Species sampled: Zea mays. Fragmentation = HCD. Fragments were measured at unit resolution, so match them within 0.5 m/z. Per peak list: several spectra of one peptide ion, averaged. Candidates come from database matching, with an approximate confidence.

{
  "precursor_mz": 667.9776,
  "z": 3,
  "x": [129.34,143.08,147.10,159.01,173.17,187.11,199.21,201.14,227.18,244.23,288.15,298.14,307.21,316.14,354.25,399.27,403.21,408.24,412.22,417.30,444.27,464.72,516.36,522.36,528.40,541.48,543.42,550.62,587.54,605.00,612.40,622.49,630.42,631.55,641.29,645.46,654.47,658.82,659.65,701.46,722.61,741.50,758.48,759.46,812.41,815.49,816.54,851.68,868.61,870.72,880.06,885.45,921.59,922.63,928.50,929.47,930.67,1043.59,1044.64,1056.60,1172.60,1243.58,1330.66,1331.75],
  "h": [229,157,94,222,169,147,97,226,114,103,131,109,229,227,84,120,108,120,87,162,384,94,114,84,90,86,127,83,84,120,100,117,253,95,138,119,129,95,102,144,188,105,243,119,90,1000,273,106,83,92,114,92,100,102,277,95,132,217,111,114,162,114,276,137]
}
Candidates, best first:
1. AATGEEISAEDLGGASVHC(+57.02)K (very strong, 99%)
Formula: C81H132N24O33S
Monoisotopic mass: 2000.9109 Da
Share of listed intensity explained: 60%
Backbone bonds with an ion: 17 of 19
Order not shown by the fragments: none
Matched peaks: 143.08 is b2 | 147.10 is y1 | 244.23 is b3 | 307.21 is y2 | 408.24 is y8++ | 412.22 is b5-H2O | 444.27 is y3 | 522.36 is y10++ | 543.42 is y4 | 612.40 is y5-H2O | 622.49 is y12++ | 630.42 is y5 | 631.55 is y5 13C | 654.47 is b7-H2O | 701.46 is y6 | 722.61 is y14++ | 758.48 is y7 | 812.41 is b9-H2O | 815.49 is y8 | 816.54 is y8 13C | 851.68 is y16++ | 880.06 is y17++ | 921.59 is y18-H2O++ | 928.50 is y9 | 929.47 is y9 13C | 930.67 is y18++ | 1043.59 is y10 | 1044.64 is y10 13C | 1172.60 is y11 | 1243.58 is y12 | 1330.66 is y13 | 1331.75 is y13 13C